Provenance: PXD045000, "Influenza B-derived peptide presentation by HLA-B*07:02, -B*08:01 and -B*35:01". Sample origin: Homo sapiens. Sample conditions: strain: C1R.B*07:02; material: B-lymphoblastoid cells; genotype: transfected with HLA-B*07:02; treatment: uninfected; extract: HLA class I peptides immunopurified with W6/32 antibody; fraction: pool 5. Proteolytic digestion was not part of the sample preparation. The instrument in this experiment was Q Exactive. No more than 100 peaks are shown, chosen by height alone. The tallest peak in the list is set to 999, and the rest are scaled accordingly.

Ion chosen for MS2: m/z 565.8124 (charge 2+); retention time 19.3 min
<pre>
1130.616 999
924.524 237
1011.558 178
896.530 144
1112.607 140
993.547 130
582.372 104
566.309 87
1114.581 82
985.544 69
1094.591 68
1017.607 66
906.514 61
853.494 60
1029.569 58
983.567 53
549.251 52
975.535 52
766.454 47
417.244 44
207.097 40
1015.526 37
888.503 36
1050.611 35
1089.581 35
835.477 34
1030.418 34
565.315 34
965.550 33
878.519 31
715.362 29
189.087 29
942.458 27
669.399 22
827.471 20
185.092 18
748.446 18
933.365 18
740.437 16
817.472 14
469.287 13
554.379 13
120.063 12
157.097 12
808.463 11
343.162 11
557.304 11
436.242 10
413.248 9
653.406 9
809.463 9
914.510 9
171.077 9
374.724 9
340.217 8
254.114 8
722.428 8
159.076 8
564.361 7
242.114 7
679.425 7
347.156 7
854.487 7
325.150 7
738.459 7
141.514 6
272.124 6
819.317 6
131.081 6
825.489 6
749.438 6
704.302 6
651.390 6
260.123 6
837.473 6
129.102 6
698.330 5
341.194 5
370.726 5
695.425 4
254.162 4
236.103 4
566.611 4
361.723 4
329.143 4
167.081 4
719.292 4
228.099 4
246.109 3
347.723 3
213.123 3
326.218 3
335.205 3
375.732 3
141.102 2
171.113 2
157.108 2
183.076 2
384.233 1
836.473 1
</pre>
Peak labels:
207.097  y2
549.251  y6
185.092  b2
341.194  b3
469.287  b4
582.372  b5
679.425  b6
340.217  b6^2
766.454  b7
853.494  b8
924.524  b9
1011.558  b10
189.087  y2-18
260.123  y3-18
347.156  y4-18
167.081  b2-18
748.446  b7-18
374.724  b7-18^2
835.477  b8-18
906.514  b9-18
993.547  b10-18
157.097  a2
554.379  a5
738.459  a7
825.489  a8
896.530  a9
983.567  a10
1130.616  prec
228.099  int. SSA-18
246.109  int. SSA
254.114  int. PSS-18
272.124  int. PSS
343.162  int. PSSA
836.473  b8-18 iso1
Proposed peptide: SPRKLPSSAST
Match probability: 99%
Elemental formula: C47H83N15O17
Monoisotopic mass: 1129.6091 Da
Precursor mass error: +1.0 ppm
Share of listed intensity explained: 64%
Bond coverage: 9 of 10
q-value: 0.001
Source protein: Interleukin-1 receptor-associated kinase 1 (IRAK1, P51617)
Location: 131-141
Protein's organism: Homo sapiens
Measured neutral mass: 1129.610 Da
Order not fixed by the main ion series: S1-P2